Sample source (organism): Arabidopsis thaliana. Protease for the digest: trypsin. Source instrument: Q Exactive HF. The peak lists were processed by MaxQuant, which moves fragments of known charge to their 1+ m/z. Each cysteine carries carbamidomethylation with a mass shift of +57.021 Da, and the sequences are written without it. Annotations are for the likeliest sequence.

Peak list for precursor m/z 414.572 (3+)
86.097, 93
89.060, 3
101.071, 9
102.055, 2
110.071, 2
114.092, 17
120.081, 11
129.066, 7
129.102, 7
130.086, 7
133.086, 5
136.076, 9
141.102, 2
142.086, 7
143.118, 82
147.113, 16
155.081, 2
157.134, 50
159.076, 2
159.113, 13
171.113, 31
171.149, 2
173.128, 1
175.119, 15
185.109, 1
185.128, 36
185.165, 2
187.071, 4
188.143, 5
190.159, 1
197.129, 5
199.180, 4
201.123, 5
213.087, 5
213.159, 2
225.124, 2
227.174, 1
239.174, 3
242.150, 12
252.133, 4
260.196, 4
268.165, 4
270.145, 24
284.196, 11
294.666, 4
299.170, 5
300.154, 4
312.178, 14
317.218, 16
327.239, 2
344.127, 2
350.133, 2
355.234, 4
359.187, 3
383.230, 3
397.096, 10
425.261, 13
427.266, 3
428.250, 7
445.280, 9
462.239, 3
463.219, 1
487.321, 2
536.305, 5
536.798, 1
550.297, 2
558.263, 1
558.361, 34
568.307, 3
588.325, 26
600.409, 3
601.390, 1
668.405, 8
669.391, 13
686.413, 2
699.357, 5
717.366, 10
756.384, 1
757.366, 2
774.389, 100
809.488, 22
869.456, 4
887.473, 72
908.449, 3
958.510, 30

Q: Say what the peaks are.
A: y1 +R at 175.12, y2 +H at 312.18, y3 +L at 425.26, y4 +Y at 588.33, y4^2 at 294.67, y5 +E at 717.37, y5^2 at 359.19, y6 +G at 774.39, y7 +L at 887.47, y8 +A at 958.51, y9^2 +L at 536.31, b2 +GL at 171.11, b3 +L at 284.20, b4 +A at 355.23, y5-18 at 699.36, y6-18 at 756.38, y6-17 at 757.37, y7-18 at 869.46, a2 at 143.12, a4 at 327.24, LA-28 internal at 157.13, GE-28 internal at 159.08, LA internal at 185.13, GE internal at 187.07, LL-28 internal at 199.18, LL internal at 227.17, ALG internal at 242.15, LGE internal at 300.15, GEY internal at 350.13, LGEY internal at 463.22, immonium L/I at 86.10, immonium E at 102.06, immonium H at 110.07, immonium Y at 136.08

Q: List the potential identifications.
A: GLLALGEYLHR (0.99)

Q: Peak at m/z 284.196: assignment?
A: m/z 284.196 is labelled b3, which refers to the first 3 residues (GLL), charge 1+.

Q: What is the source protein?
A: Transcription factor TGA7 (TGA7, Q93ZE2), residues 342 to 352 (not unique: other genes encoding it, 1).

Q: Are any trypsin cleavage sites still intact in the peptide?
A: No site was missed.